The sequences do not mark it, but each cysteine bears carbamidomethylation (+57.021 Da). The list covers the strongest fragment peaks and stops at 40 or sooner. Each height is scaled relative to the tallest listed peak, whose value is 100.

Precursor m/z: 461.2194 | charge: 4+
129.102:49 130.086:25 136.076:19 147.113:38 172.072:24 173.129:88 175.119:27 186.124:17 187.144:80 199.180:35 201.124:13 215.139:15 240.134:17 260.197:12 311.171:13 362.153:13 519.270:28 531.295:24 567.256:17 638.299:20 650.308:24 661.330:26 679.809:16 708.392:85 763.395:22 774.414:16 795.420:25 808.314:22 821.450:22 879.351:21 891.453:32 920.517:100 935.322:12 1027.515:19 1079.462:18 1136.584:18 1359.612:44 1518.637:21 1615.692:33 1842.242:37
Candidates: {"SISGHSMGGHGALMCALR": "90%"}
Modifications: only the fixed ones
Formula: C74H124N26O23S3
Monoisotopic mass: 1840.8495 Da
Error: -0.5 ppm
Matched intensity: 21%
Cleavages seen: 6 of 17
Neutral mass: 1840.848 Da
Fragment ions: a2 173.129; y1 175.119; b2 201.124; y4 519.270; y5 650.308; y6 763.395; y8 891.453; b12 1079.462

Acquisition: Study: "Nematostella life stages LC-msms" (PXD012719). Origin (species): Nematostella vectensis. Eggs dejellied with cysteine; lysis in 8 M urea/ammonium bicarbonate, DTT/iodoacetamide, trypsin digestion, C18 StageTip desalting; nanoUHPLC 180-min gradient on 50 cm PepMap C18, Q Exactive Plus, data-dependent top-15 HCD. enzyme=trypsin. Note that fragments of known charge are reported as if singly charged.